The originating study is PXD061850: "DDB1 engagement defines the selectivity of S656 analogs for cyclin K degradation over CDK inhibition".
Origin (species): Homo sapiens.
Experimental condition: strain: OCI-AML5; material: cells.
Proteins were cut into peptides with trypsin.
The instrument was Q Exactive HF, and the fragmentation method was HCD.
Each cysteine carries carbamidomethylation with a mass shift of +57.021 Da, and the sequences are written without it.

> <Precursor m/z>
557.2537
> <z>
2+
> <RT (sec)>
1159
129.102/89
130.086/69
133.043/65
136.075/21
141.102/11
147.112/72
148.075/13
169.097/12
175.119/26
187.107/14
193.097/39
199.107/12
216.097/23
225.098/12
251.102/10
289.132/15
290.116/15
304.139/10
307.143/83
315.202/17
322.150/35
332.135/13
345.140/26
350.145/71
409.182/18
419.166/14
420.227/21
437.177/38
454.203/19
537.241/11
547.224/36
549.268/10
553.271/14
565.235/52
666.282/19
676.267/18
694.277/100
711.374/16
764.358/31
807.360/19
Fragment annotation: 147.112: y1 +K | 307.143: y2 +C | 420.227: y3 +L | 549.268: y4 +E | 764.358: y6 +SQ | 350.145: b3 +[-17.0265]-QTH | 437.177: b4 +S | 565.235: b5 +Q | 694.277: b6 +E | 807.360: b7 +L | 129.102: y1-H2O | 130.086: y1-NH3 | 289.132: y2-H2O | 290.116: y2-NH3 | 332.135: b3-H2O | 419.166: b4-H2O | 547.224: b5-H2O | 676.267: b6-H2O | 322.150: a3 | 409.182: a4 | 537.241: a5 | 666.282: a6 | 216.097: int SQ | 225.098: int HS | 345.140: int SQE | 454.203: int THSQ | 133.043: C(cam) immonium
Best match: [-17.0265]-QTHSQELCK
Assignment confidence: high
Elemental formula: C45H72N14O17S | Calculated monoisotopic mass: 1112.4921 Da | Error: +0.7 ppm | Intensity explained: 82% | Bond coverage: 6 of 8 | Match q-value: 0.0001 | Precursor neutral mass: 1112.493 Da